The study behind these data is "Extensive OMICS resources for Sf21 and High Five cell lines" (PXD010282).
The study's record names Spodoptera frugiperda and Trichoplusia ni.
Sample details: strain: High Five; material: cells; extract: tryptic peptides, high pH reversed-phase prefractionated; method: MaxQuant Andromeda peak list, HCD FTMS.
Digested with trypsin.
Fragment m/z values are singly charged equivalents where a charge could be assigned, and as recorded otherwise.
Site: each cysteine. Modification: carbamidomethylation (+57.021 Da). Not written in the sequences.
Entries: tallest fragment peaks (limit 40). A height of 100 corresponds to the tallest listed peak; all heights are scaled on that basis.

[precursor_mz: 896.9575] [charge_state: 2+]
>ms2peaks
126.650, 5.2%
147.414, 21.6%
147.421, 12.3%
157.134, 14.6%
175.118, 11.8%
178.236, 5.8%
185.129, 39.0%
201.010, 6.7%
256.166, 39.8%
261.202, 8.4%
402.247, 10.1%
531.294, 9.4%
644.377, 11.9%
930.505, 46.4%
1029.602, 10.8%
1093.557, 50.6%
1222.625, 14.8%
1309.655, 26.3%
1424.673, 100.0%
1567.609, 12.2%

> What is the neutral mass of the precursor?
Evaluating 2 × (m/z − 1.00728) gives 1791.900 Da.

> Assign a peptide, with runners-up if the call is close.
1. LAALDSEYSAQLENLR, 99%

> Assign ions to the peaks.
a2	157.134
y1	175.118
b2	185.129
b3	256.166
y3	402.247
y4	531.294
y5	644.377
y8	930.505
y9	1093.557
y10	1222.625
y11	1309.655
y12	1424.673

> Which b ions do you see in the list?
b2 and b3.

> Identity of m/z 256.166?
The signal at m/z 256.166 is annotated b3: the first 3 residues (LAA), charge 1+.

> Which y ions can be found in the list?
y1, y3, y4, y5, y8, y9, y10, y11 and y12.